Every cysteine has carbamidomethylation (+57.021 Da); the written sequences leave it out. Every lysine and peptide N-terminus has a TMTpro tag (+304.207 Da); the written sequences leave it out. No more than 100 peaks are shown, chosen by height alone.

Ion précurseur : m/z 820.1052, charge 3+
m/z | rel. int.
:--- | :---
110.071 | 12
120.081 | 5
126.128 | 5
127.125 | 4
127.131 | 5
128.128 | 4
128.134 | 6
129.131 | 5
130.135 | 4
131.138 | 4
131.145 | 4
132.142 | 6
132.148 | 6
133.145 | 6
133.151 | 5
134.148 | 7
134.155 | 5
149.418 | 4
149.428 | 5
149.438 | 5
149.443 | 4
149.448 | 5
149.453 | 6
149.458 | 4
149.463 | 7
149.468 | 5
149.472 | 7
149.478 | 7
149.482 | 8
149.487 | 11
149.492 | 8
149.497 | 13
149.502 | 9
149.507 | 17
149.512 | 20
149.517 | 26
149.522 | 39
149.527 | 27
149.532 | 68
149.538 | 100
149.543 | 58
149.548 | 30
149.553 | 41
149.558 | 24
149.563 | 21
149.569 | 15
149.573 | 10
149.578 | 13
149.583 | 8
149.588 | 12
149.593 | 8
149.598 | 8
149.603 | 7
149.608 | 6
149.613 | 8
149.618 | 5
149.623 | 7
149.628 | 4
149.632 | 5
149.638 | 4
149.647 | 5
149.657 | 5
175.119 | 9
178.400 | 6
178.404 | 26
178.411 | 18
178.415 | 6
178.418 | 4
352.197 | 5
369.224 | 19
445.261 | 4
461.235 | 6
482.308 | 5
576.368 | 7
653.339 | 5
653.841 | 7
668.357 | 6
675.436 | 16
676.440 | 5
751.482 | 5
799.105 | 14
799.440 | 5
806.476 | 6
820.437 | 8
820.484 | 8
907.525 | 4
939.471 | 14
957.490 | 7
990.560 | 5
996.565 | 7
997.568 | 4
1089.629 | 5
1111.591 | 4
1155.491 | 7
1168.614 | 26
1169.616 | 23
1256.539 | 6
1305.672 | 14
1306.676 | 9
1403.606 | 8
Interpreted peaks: 110.071 [immonium H] | 126.128 [reporter ion] | 127.125 [reporter ion] | 127.131 [reporter ion] | 128.128 [reporter ion] | 128.134 [reporter ion] | 129.131 [reporter ion] | 130.135 [reporter ion] | 131.138 [reporter ion] | 131.145 [reporter ion] | 132.142 [reporter ion] | 132.148 [reporter ion] | 133.145 [reporter ion] | 133.151 [reporter ion] | 134.148 [reporter ion] | 134.155 [reporter ion] | 175.119 [y1] | 352.197 [y3-17] | 369.224 [y3] | 482.308 [y4] | 576.368 [b3] | 653.339 [y12^2] | 653.841 [y12^2 iso1] | 675.436 [b4] | 676.440 [b4 iso1] | 751.482 [y7] | 806.476 [b5] | 907.525 [b6] | 939.471 [b15^2] | 990.560 [b7-64] | 996.565 [y9] | 997.568 [y9 iso1] | 1089.629 [b8-64] | 1111.591 [y10] | 1168.614 [y11] | 1169.616 [y11 iso1] | 1305.672 [y12] | 1306.676 [y12 iso1]
Ranking:
1) TIGVMTM(ox)VHGDNMGLVLPPR (0.99)
Formula: C100[13C]7H181N27[15N]2O30S3; Calculated mass: 2457.2867 Da; Mass error: +2.9 ppm; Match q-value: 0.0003; Organism: Homo sapiens; Stretches of unproven order: T1-G3, M7-V8, N12-M13, G14-L15

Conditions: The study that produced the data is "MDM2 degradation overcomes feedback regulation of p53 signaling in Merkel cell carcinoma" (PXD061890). Sample from Homo sapiens. Digestion protease: trypsin. The spectra come from Orbitrap Fusion Lumos, and fragmentation was by HCD.